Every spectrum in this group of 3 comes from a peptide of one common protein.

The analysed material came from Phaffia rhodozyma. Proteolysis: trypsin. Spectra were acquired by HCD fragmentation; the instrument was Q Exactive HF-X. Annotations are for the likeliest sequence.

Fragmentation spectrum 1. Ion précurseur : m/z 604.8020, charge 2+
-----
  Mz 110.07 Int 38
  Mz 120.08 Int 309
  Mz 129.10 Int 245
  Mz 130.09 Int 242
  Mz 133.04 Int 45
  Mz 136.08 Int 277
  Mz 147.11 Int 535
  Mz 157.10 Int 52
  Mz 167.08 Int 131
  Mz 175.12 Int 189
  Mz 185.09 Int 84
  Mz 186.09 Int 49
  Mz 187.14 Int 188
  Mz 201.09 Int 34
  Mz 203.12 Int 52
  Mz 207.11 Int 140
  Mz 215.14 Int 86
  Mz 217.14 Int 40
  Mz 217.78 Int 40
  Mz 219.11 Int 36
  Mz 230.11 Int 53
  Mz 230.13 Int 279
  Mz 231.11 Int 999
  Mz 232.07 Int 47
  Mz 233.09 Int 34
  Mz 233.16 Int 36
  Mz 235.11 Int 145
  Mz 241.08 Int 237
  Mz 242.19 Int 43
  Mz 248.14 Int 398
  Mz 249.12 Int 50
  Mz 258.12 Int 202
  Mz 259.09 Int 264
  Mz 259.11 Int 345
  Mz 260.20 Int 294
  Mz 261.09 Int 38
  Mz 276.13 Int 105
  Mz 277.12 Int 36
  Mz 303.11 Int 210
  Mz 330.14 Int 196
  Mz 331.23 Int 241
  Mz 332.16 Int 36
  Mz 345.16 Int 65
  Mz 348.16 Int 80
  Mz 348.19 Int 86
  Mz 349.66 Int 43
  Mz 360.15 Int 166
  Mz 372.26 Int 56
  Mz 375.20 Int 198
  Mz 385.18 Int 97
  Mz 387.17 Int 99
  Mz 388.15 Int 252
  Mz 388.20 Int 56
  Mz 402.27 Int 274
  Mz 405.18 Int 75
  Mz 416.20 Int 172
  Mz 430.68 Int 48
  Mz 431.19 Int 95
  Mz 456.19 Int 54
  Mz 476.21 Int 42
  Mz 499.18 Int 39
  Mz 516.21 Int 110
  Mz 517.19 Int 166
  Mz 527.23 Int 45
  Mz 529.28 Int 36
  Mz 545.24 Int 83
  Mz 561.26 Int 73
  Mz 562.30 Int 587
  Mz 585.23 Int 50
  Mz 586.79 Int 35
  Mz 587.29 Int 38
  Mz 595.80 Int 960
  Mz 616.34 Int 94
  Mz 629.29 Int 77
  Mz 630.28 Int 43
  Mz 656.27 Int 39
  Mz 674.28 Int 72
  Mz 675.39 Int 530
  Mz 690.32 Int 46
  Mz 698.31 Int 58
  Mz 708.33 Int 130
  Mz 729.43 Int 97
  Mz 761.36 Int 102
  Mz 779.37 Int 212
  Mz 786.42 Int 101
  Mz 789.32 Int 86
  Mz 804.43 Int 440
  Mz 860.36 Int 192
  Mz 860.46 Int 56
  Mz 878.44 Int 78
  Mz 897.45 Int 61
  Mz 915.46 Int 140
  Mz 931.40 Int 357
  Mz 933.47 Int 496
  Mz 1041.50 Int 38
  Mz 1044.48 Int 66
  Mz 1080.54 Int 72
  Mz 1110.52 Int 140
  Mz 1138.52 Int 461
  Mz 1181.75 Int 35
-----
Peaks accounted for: 147.11 [y1 +K] | 260.20 [y2 +I] | 331.23 [y3 +A] | 402.27 [y4 +A] | 562.30 [y5 +C(cam)] | 675.39 [y6 +L] | 804.43 [y7 +E] | 933.47 [y8 +E] | 1080.54 [y9 +F] | 276.13 [b2 +QF] | 405.18 [b3 +E] | 129.10 [y1-H2O] | 130.09 [y1-NH3] | 242.19 [y2-H2O] | 786.42 [y7-H2O] | 915.46 [y8-H2O] | 258.12 [b2-H2O] | 259.11 [b2-NH3] | 387.17 [b3-H2O] | 388.15 [b3-NH3] | 516.21 [b4-H2O] | 517.19 [b4-NH3] | 629.29 [b5-H2O] | 630.28 [b5-NH3] | 789.32 [b6-H2O] | 860.36 [b7-H2O] | 931.40 [b8-H2O] | 1044.48 [b9-H2O] | 248.14 [a2] | 595.80 [p-H2O^2] | 232.07 [internal C(cam)A] | 241.08 [internal EE-H2O] | 249.12 [internal FE-CO] | 259.09 [internal EE] | 277.12 [internal FE] | 303.11 [internal C(cam)AA] | 345.16 [internal LC(cam)A] | 416.20 [internal LC(cam)AA] | 120.08 [imm F] | 133.04 [imm C(cam)]
Peptide call: QFEELC(cam)AAIK
Estimated probability: 0.99
Other candidates: none

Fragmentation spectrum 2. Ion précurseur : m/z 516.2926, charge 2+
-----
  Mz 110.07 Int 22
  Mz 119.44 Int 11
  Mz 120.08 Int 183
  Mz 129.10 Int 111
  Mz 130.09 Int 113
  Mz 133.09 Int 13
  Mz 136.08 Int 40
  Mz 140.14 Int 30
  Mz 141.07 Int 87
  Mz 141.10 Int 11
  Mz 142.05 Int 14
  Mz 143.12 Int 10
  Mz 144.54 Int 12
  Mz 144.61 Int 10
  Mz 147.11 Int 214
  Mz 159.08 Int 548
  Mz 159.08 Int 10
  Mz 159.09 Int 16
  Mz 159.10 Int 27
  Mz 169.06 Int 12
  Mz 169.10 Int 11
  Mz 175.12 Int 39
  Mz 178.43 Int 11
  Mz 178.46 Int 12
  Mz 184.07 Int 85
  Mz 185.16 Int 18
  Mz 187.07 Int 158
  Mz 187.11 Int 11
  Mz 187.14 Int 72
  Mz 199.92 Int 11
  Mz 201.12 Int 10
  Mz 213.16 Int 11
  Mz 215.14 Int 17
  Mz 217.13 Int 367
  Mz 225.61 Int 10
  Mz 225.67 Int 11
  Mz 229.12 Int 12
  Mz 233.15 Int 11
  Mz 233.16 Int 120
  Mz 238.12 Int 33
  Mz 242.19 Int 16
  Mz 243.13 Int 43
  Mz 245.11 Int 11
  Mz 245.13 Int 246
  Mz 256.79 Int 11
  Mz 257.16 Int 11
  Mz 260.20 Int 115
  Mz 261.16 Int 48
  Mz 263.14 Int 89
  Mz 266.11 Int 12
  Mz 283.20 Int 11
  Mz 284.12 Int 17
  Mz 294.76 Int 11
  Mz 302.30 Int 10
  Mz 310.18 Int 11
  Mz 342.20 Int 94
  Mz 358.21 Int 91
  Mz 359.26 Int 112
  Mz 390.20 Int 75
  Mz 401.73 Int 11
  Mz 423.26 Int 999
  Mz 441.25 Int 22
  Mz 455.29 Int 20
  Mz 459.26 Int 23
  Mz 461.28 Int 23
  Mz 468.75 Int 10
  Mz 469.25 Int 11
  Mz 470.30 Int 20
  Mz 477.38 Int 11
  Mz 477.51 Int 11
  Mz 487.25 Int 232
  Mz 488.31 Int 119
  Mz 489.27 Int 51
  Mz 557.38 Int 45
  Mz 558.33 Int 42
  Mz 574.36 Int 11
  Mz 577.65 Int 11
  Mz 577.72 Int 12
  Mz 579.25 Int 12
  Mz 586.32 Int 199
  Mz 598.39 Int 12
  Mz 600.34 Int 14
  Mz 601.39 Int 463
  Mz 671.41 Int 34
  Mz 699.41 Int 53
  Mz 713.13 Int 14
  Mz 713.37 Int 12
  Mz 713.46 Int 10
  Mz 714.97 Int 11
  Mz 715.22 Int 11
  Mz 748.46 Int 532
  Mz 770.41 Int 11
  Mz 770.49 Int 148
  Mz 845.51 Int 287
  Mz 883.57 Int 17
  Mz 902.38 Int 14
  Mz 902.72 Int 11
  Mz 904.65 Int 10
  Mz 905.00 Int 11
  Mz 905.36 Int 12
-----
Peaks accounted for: 147.11 [y1 +K] | 260.20 [y2 +L] | 359.26 [y3 +V] | 488.31 [y4 +E] | 601.39 [y5 +L] | 748.46 [y6 +F] | 845.51 [y7 +P] | 423.26 [y7^2] | 187.07 [b2 +DA] | 284.12 [b3 +P] | 129.10 [y1-H2O] | 130.09 [y1-NH3] | 242.19 [y2-H2O] | 470.30 [y4-H2O] | 169.06 [b2-H2O] | 266.11 [b3-H2O] | 159.08 [a2] | 141.10 [internal AP-CO] | 169.10 [internal AP] | 185.16 [internal VL-CO] | 201.12 [internal EV-CO] | 213.16 [internal VL] | 215.14 [internal LE-CO] | 217.13 [internal PF-CO] | 229.12 [internal EV] | 233.16 [internal FL-CO] | 243.13 [internal LE] | 245.13 [internal PF] | 261.16 [internal FL] | 342.20 [internal LEV] | 358.21 [internal PFL] | 390.20 [internal FLE] | 455.29 [internal LEVL] | 487.25 [internal PFLE] | 489.27 [internal FLEV] | 586.32 [internal PFLEV] | 699.41 [internal PFLEVL] | 120.08 [imm F]
Peptide call: DAPFLEVLK
Estimated probability: 0.99
Other candidates: none

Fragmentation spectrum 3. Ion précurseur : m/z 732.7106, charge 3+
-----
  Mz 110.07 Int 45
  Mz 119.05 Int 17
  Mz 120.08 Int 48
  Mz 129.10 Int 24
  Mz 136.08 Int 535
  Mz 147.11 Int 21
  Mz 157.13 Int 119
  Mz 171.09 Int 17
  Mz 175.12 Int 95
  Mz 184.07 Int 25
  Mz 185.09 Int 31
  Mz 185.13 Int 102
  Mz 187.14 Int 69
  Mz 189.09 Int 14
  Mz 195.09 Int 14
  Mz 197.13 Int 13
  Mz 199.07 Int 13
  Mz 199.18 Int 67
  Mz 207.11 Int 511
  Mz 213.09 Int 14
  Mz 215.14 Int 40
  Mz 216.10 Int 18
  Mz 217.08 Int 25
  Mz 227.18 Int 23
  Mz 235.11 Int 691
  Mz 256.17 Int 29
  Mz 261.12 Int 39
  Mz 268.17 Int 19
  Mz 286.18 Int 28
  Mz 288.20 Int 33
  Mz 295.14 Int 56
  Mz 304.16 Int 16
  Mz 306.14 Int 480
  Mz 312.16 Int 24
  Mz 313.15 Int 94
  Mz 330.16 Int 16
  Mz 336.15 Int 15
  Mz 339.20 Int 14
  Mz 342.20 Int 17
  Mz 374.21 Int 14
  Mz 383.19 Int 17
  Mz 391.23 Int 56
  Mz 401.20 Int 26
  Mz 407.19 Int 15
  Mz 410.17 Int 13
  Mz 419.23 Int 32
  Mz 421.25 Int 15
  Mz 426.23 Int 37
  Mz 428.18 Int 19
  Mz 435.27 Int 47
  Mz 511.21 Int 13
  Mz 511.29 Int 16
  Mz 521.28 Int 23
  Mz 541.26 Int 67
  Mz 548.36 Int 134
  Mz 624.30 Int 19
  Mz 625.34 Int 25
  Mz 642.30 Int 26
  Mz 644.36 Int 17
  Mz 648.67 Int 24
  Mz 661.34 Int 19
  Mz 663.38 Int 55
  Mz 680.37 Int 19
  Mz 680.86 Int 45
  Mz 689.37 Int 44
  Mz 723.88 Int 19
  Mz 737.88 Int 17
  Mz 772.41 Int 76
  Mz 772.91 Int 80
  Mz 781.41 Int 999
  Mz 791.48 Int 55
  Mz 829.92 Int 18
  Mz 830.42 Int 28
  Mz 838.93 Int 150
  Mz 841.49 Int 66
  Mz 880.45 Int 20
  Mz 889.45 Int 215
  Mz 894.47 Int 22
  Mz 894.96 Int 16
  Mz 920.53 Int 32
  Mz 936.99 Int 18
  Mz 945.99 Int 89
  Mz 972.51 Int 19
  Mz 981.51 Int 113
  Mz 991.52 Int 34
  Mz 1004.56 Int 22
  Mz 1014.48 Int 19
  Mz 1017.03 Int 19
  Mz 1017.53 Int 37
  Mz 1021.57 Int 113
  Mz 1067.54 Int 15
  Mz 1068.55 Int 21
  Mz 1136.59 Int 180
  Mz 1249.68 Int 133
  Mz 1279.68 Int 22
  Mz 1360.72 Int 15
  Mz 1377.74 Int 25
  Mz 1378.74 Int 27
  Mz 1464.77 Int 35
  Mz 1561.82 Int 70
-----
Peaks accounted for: 175.12 [y1 +R] | 288.20 [y2 +I] | 435.27 [y3 +F] | 548.36 [y4 +L] | 663.38 [y5 +D] | 791.48 [y6 +K] | 1021.57 [y8 +TE] | 511.29 [y8^2] | 1136.59 [y9 +D] | 1249.68 [y10 +L] | 625.34 [y10^2] | 1377.74 [y11 +Q] | 689.37 [y11^2] | 1464.77 [y12 +S] | 1561.82 [y13 +P] | 781.41 [y13^2] | 838.93 [y14^2 +D] | 889.45 [y15^2 +T] | 945.99 [y16^2 +L] | 981.51 [y17^2 +A] | 1017.03 [y18^2 +A] | 235.11 [b2 +YA] | 306.14 [b3 +A] | 419.23 [b4 +L] | 1360.72 [y11-NH3] | 680.37 [y11-H2O^2] | 680.86 [y11-NH3^2] | 723.88 [y12-H2O^2] | 772.41 [y13-H2O^2] | 772.91 [y13-NH3^2] | 829.92 [y14-H2O^2] | 830.42 [y14-NH3^2] | 880.45 [y15-H2O^2] | 936.99 [y16-H2O^2] | 972.51 [y17-H2O^2] | 207.11 [a2] | 391.23 [a4] | 157.13 [internal AL-CO] | 185.09 [internal PS] | 185.13 [internal AL] | 187.14 [internal LT-CO] | 189.09 [internal TD-CO] | 197.13 [internal LT-H2O] | 199.07 [internal TD-H2O] | 213.09 [internal DP] | 215.14 [internal LT] | 216.10 [internal SQ] | 217.08 [internal TD] | 256.17 [internal AAL] | 268.17 [internal ALT-H2O] | 286.18 [internal ALT] | 295.14 [internal PSQ-H2O] | 312.16 [internal LTD-H2O] | 313.15 [internal PSQ] | 330.16 [internal LTD] | 401.20 [internal ALTD] | 426.23 [internal PSQL] | 428.18 [internal DPSQ] | 541.26 [internal PSQLD] | 120.08 [imm F] | 136.08 [imm Y] | 1017.53 [y18^2 M+1] | 1378.74 [y11 M+1]
Peptide call: YAALTDPSQLDTEKDLFIR
Estimated probability: 0.99
Other candidates: none

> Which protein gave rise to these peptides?
Heat shock protein 90 (A0A0F7SUB3).

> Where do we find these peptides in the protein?
YAALTDPSQLDTEKDLFIR (48-66), DAPFLEVLK (450-458), QFEELCAAIK (513-522).

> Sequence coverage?
6%, that is 38 of 672 residues.